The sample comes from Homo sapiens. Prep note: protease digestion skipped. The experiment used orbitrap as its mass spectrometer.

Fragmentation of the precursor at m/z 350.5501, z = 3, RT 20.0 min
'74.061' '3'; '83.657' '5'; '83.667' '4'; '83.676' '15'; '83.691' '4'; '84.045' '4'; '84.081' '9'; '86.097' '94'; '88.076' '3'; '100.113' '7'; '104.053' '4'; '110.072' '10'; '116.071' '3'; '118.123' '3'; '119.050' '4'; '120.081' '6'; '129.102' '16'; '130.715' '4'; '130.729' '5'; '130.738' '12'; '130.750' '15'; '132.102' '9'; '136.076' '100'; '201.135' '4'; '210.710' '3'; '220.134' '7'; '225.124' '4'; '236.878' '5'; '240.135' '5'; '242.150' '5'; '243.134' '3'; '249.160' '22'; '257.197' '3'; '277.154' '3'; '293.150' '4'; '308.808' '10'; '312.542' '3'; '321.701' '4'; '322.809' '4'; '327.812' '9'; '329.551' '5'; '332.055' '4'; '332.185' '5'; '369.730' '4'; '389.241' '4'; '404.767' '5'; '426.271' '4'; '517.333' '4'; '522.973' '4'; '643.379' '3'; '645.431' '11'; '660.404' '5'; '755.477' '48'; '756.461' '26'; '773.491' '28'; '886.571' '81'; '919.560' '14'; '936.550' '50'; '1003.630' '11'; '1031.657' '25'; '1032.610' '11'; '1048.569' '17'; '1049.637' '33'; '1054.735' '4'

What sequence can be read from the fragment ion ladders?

A precursor at m/z 350.5501 with charge 3+ means a neutral mass of 1048.628 Da.

y series read C-terminus first; origin at water plus a proton (19.018):
y1 132.102: +113.084 = L/I
y3 389.241: +257.139 = a gap (could be E + K, or R + T, in either order)
y4 517.333: +128.092 = K
y5 645.431: +128.098 = K
y6 773.491: +128.060 = Q
y7 886.571: +113.080 = L/I
Step from the last y ion to MH+: 163.06 = Y

Reading, N- to C-terminus: YLQKK<gap 257.139>L (unresolved stretches are given as masses). Any L could be I.

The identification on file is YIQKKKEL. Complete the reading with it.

257.139 = KE (calculated 257.138)
Its calculated mass is 1048.628 Da, and the precursor gives 1048.628.

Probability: 0.99
Marked peaks:
- 132.102: y1
- 389.241: y3
- 517.333: y4
- 645.431: y5
- 773.491: y6
- 886.571: y7
- 277.154: b2
- 243.134: y2-H2O
- 755.477: y6-H2O
- 756.461: y6-NH3
- 249.160: a2
- 1049.637: p
- 242.150: IQ internal
- 257.197: KK internal
- 84.045: immonium E-H2O
- 84.081: immonium K-NH3
- 86.097: immonium L/I
- 136.076: immonium Y